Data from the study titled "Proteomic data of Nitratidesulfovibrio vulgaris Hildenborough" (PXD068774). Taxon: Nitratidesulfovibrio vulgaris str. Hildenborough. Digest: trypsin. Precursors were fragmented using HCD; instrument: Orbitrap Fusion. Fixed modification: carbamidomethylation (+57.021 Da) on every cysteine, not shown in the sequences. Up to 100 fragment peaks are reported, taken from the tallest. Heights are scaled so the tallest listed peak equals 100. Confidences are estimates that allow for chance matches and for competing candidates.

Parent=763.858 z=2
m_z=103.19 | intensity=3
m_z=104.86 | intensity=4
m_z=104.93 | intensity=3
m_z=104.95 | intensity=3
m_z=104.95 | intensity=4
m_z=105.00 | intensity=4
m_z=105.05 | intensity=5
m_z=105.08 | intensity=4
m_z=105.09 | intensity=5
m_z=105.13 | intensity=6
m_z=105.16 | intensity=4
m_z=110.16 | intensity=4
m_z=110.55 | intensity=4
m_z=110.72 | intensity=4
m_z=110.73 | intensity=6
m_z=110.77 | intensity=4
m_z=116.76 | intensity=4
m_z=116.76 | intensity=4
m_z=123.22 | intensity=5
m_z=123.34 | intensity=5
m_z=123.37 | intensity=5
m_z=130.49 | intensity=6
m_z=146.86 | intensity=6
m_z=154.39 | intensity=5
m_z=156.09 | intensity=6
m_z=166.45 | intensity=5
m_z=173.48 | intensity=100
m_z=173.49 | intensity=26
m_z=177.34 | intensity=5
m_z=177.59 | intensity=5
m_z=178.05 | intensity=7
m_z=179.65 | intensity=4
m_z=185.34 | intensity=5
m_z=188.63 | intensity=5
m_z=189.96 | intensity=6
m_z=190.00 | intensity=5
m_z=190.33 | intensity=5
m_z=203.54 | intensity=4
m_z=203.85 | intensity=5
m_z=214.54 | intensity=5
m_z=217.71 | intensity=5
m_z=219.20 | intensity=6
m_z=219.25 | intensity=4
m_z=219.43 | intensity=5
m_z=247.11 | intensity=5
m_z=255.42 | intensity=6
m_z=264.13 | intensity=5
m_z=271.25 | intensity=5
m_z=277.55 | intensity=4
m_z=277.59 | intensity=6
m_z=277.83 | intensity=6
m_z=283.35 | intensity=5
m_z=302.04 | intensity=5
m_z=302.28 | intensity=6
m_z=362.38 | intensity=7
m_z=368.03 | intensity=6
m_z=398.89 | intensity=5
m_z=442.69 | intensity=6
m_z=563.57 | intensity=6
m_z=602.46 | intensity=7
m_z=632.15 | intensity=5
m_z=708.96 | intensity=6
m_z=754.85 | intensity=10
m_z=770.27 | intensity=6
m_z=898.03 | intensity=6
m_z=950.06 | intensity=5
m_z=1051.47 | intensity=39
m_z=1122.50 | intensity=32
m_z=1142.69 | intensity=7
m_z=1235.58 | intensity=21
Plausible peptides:
1. QYLASGCCDVVVR | highly likely, 90%
Formula: C63H103N19O21S2
Calculated monoisotopic mass: 1525.7017 Da
Share of listed intensity explained: 19%
Cleavages seen: 3 of 12
Source protein: Radical SAM/B12 binding domain protein (DVU_3019, Q726T7)
Organism: Nitratidesulfovibrio vulgaris
Neutral mass: 1525.701 Da
Order taken from the database: Q1-Y2, S5-R13
Explained peaks:
264.13 a_2+
754.85 parent-H2O++
1051.47 y_9+
1122.50 y_10+
1235.58 y_11+